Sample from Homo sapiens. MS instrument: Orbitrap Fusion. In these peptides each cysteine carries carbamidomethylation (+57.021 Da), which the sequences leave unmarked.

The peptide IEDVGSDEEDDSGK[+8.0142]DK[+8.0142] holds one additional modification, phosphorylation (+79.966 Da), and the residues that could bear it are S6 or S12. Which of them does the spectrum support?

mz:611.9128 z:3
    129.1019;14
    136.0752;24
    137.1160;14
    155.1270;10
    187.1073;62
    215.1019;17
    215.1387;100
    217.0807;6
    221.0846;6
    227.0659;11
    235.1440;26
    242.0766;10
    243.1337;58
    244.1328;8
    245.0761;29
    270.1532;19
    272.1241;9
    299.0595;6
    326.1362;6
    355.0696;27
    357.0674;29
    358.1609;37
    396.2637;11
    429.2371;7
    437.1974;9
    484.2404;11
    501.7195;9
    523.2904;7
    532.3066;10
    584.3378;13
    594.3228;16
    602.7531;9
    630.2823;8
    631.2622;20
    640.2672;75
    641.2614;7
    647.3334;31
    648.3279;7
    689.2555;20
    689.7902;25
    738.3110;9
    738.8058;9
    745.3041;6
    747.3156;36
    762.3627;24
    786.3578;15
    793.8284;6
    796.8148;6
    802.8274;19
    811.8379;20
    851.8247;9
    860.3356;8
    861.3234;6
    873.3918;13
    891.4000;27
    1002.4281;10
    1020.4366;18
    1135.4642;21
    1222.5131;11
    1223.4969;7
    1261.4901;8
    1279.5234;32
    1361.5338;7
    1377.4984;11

Agreement with y5+ at 630.2823, y6+ at 745.3041 and y7+ at 860.3356 is found for S12 but not for S6. Modified at S12: IEDVGSDEEDDS[+79.9663]GK[+8.0142]DK[+8.0142].

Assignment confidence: very strong, 99%
Labelled peaks: 137.1160 is y1-H2O+; 155.1270 is y1+; 187.1073 is int(DV-CO); 215.1019 is int(DV); 215.1387 is a2+; 217.0807 is int(ED-CO); 227.0659 is int(ED-H2O); 243.1337 is b2+; 244.1328 is int(VGS); 245.0761 is int(ED); 270.1532 is y2+; 272.1241 is int(DVG); 358.1609 is b3+; 532.3066 is y5-H3PO4+; 630.2823 is y5+; 640.2672 is y12-H3PO4++; 647.3334 is y6-H3PO4+; 648.3279 is y6-H3PO4+ iso1; 689.2555 is y12++; 745.3041 is y6+; 747.3156 is y14-H3PO4++; 762.3627 is y7-H3PO4+; 811.8379 is y15-H3PO4++; 851.8247 is y15-H2O++; 860.3356 is y7+; 891.4000 is y8-H3PO4+; 1020.4366 is y9-H3PO4+; 1135.4642 is y10-H3PO4+; 1222.5131 is y11-H3PO4+; 1223.4969 is y11-H3PO4+ iso1; 1279.5234 is y12-H3PO4+; 1377.4984 is y12+